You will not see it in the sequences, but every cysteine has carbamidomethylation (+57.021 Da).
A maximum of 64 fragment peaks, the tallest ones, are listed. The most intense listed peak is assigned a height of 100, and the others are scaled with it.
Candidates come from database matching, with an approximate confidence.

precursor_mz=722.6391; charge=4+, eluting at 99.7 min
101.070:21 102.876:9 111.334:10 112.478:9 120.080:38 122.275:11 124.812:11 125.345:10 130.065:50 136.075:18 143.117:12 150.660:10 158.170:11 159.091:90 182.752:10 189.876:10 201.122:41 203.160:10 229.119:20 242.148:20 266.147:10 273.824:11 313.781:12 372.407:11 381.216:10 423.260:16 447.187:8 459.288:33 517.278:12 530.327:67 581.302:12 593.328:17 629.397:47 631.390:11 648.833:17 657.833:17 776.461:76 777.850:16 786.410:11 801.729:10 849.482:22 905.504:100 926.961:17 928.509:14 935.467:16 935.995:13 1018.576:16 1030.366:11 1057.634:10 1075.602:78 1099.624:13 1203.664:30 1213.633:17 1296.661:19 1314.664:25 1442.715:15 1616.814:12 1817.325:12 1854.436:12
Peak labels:
m/z 459.288: y4
m/z 530.327: y5 +A
m/z 629.397: y6 +V
m/z 776.461: y7 +F
m/z 905.504: y8 +E
m/z 1018.576: y9 +I
m/z 1075.602: y10 +G
m/z 1203.664: y11 +Q
m/z 229.119: b2 +EV
m/z 849.482: b8
m/z 1213.633: b11 +SYN
m/z 1314.664: b12 +T
m/z 657.833: b12++
m/z 786.410: b14++ +WA
m/z 935.467: b17++ +LQG
m/z 593.328: y11-H2O++
m/z 423.260: b4-H2O
m/z 1296.661: b12-H2O
m/z 648.833: b12-H2O++
m/z 926.961: b17-NH3++
m/z 201.122: a2
m/z 242.148: int. LQ
m/z 101.070: Q immonium
m/z 120.080: F immonium
m/z 136.075: Y immonium
m/z 159.091: W immonium
Likeliest peptide: EVLVSHLASYNTWALQGIEFVAAQLK
Match probability: 0.99
Mods: none; Monoisotopic mass: 2886.5280 Da; Error: -0.2 ppm; Cleavages seen: 13 of 25; From protein: ATP synthase mitochondrial F1 complex assembly factor 2 (ATPAF2, Q8N5M1); Location: 190-215

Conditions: Biological source: Homo sapiens. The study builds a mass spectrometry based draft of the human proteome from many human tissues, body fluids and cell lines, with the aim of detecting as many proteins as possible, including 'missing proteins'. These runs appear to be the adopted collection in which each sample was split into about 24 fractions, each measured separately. The digestion used trypsin. Fragmentation = HCD.